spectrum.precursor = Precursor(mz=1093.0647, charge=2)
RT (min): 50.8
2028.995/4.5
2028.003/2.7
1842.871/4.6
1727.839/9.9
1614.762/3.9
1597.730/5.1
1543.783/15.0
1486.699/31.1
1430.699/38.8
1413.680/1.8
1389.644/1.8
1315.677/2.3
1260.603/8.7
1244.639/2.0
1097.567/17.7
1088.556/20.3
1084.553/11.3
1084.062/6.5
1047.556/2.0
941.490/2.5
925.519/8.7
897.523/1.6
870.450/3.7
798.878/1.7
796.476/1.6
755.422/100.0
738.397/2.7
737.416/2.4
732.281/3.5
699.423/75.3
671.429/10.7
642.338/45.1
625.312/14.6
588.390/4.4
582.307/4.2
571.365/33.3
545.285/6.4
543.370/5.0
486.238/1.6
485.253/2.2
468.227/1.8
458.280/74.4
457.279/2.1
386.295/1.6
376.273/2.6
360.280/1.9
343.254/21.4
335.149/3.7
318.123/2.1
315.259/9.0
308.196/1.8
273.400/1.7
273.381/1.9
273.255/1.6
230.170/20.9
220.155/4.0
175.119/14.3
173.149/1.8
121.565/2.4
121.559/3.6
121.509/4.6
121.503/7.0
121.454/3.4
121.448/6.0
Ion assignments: y1 +R (175.12); y2 +C[Carbamidomethyl] (335.15); y4 +PI (545.29); y5 +P (642.34); y6 +L (755.42); y7 +D (870.45); y8 +A (941.49); y9 +F (1088.56); y11 +GD (1260.60); y12 +E (1389.64); y13 +P (1486.70); y14 +Q (1614.76); y15 +I (1727.84); y16 +D (1842.87); b1 +[TMT6plex]-L (343.25); b2 +D (458.28); b3 +I (571.37); b4 +Q (699.42); b5 +P (796.48); b6 +E (925.52); b8 +GD (1097.57); b9 +F (1244.64); b10 +A (1315.68); b11 +D (1430.70); b12 +L (1543.78); y2-NH3 (318.12); y5-NH3 (625.31); y6-NH3 (738.40); y14-NH3 (1597.73); y14-H2O 2+ (798.88); b11-NH3 (1413.68); a1 (315.26); a3 (543.37); a4 (671.43); a6 (897.52); precursor-H2O 2+ (1084.06); precursor-NH3 2+ (1084.55); internal-LPP (308.20); internal-PPIC[Carbamidomethyl] (468.23); tag ion (230.17)
Likeliest peptide: [TMT6plex]-LDIQPEGDFADLPPIC[Carbamidomethyl]R
Conf.: very strong
Modifications: a TMT 6/10/11-plex tag on the N-terminus and carbamidomethylation on C16; Theoretical neutral mass: 2184.1088 Da; Mass error: +2.8 ppm; Matched intensity: 90%; Observed mass: 2184.115 Da

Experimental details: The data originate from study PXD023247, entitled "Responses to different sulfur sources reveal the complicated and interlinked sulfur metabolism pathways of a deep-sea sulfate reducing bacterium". Species of origin: Oceanidesulfovibrio marinus. Conditions of this sample: run type: fraction series; strain: CS1; material: cells. The protease used was trypsin. The mass spectrometer used was Q Exactive Plus, with HCD as the fragmentation method.